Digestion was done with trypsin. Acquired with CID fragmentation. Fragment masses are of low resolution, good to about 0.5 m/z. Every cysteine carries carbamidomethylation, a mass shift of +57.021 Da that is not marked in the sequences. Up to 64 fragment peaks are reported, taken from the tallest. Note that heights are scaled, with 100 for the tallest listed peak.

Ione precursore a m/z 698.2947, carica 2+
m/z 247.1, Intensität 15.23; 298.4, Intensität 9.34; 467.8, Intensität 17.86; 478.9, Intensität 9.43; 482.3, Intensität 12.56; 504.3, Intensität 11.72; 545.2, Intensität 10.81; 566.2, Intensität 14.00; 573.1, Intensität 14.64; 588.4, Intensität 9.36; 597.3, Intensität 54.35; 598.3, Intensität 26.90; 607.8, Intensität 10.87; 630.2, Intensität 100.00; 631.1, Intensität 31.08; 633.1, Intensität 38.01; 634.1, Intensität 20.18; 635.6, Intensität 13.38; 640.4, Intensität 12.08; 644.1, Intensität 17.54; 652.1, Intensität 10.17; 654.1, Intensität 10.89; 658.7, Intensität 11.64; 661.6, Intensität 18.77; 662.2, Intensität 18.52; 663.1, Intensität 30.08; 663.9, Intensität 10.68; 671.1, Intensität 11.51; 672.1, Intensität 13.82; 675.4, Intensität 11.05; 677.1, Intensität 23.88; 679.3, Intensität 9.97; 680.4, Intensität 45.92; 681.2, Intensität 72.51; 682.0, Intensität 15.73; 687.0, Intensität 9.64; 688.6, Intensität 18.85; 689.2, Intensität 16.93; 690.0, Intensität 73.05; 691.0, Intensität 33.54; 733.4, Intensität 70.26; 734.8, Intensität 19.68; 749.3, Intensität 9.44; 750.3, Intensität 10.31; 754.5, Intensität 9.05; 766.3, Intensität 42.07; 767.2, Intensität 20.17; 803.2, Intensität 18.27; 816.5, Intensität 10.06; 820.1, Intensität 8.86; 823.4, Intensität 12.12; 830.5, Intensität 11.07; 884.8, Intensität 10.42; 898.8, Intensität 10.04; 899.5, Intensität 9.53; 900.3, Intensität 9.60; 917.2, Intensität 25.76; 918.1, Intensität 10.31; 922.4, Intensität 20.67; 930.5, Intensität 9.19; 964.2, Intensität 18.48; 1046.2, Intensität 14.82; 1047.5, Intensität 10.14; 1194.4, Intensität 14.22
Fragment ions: {"566.2": "b5", "597.3": "y10++", "630.2": "y5", "631.1": "y5 isotope", "633.1": "y11++", "677.1": "b6-H2O", "689.2": "precursor-H2O++", "766.3": "b7", "767.2": "b7 isotope", "830.5": "y7", "900.3": "y8-NH3", "917.2": "y8", "918.1": "y8 isotope"}
Peptide: MAFESEAPQDDR (near certain)
Modifications: none
Error: -1.7 ppm
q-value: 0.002
Neutral mass: 1394.575 Da